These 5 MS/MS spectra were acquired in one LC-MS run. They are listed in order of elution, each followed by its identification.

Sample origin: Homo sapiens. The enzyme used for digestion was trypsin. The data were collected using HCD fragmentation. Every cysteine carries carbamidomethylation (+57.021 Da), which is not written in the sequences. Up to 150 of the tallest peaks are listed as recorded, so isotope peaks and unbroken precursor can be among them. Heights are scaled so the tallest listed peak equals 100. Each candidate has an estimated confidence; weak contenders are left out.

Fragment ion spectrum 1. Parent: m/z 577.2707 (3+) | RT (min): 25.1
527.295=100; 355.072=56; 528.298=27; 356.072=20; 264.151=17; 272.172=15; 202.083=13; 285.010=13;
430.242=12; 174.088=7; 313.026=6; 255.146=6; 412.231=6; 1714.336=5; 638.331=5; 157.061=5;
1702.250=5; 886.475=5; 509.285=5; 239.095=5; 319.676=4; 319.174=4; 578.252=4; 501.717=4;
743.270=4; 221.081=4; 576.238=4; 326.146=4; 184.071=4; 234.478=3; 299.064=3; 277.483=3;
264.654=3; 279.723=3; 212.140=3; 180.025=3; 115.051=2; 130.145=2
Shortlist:
- NSPNNM(ox)SLSNQPGTPR (90%)
Explained peaks: y(2)+ = 272.172 | y(4)+ = 430.242 | y(5)+ = 527.295 | y(5)++ = 264.151 | b(2)+ = 202.083 | y(2)-NH3+ = 255.146 | y(4)-H2O+ = 412.231 | y(5)-H2O+ = 509.285 | y(6)-NH3+ = 638.331 | y(6)-H2O++ = 319.174 | b(2)-H2O+ = 184.071 | a(2)+ = 174.088 | int(PNN) = 326.146 | y(5)++ isotope = 264.654 | y(5)+ isotope = 528.298

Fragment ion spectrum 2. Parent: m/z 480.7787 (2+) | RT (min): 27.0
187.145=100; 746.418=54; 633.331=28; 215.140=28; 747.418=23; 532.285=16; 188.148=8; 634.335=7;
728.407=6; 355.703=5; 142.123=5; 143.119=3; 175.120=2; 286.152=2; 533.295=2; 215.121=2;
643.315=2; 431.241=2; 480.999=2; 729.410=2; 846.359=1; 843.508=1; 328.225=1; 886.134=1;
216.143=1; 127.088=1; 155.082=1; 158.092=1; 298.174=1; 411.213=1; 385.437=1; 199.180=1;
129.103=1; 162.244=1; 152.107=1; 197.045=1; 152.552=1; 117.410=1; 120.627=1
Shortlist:
- TILTTQQR (99%)
Explained peaks: y(1)+ = 175.120 | y(3)+ = 431.241 | y(4)+ = 532.285 | y(5)+ = 633.331 | y(6)+ = 746.418 | b(2)+ = 215.140 | b(3)+ = 328.225 | y(1)-NH3+ = 158.092 | y(2)-NH3+ = 286.152 | y(6)-H2O+ = 728.407 | a(2)+ = 187.145 | a(2)+ isotope = 188.148 | b(2)+ isotope = 216.143 | y(5)+ isotope = 634.335 | y(6)-H2O+ isotope = 729.410 | y(6)+ isotope = 747.418

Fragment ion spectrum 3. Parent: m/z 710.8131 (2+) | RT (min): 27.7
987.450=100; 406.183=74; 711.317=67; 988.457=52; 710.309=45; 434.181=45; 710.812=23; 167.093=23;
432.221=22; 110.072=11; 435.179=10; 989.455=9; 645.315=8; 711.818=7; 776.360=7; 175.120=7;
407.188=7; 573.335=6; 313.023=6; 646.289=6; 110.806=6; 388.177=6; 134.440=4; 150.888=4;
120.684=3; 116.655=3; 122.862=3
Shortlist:
- (pyro)-QQGHPNMGGPMQR (90%)
Explained peaks: y(1)+ = 175.120 | y(6)+ = 645.315 | y(7)+ = 776.360 | y(9)+ = 987.450 | b(4)+ = 434.181 | a(4)+ = 406.183 | immonium H = 110.072 | a(4)+ isotope = 407.188 | y(9)+ isotope = 988.457 | y(9)+ 2nd isotope = 989.455

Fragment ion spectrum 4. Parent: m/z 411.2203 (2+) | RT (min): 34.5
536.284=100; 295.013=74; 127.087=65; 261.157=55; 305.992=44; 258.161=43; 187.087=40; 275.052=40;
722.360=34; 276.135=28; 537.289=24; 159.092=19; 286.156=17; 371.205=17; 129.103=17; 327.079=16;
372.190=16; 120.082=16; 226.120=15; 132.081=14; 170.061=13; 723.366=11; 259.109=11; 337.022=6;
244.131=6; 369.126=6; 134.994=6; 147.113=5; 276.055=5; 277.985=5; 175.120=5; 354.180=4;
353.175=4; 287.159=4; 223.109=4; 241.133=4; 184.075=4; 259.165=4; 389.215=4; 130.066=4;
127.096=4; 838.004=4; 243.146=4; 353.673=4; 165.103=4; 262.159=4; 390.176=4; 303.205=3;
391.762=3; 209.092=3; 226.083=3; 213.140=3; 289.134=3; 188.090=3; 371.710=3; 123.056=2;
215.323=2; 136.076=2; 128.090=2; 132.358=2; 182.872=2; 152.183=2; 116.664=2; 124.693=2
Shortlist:
- VWFQNK (99%)
Explained peaks: y(1)+ = 147.113 | y(2)+ = 261.157 | y(3)+ = 389.215 | y(4)+ = 536.284 | y(5)+ = 722.360 | b(2)+ = 286.156 | y(1)-H2O+ = 129.103 | y(2)-H2O+ = 243.146 | y(2)-NH3+ = 244.131 | y(3)-H2O+ = 371.205 | y(3)-NH3+ = 372.190 | y(5)-NH3++ = 353.175 | a(2)+ = 258.161 | int(FQN) = 390.176 | immonium F = 120.082 | immonium W = 159.092 | a(2)+ isotope = 259.165 | y(2)+ isotope = 262.159 | b(2)+ isotope = 287.159 | y(5)-NH3++ isotope = 353.673 | y(4)+ isotope = 537.289 | y(5)+ isotope = 723.366

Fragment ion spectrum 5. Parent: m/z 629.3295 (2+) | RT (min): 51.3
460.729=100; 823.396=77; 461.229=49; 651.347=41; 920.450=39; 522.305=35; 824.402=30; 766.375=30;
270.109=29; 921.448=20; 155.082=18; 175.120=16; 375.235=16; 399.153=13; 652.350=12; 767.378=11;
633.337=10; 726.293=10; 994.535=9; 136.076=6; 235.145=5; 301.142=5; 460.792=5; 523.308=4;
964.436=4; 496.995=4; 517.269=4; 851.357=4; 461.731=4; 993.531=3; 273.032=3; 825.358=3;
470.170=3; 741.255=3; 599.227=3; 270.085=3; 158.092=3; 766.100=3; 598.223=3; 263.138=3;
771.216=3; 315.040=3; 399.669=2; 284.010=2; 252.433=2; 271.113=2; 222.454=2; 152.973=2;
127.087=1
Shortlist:
- (pyro)-QLLPGDEFSLR (99%)
Explained peaks: y(1)+ = 175.120 | y(3)+ = 375.235 | y(4)+ = 522.305 | y(5)+ = 651.347 | y(6)+ = 766.375 | y(7)+ = 823.396 | y(8)+ = 920.450 | y(8)++ = 460.729 | y(9)++ = 517.269 | y(1)-NH3+ = 158.092 | y(5)-H2O+ = 633.337 | int(PG-CO) = 127.087 | int(PG) = 155.082 | int(PGD) = 270.109 | int(PGDE) = 399.153 | int(PGD) isotope = 271.113 | y(8)++ isotope = 461.229 | y(8)++ 2nd isotope = 461.731 | y(4)+ isotope = 523.308 | y(5)+ isotope = 652.350 | y(6)+ isotope = 767.378 | y(7)+ isotope = 824.402 | y(8)+ isotope = 921.448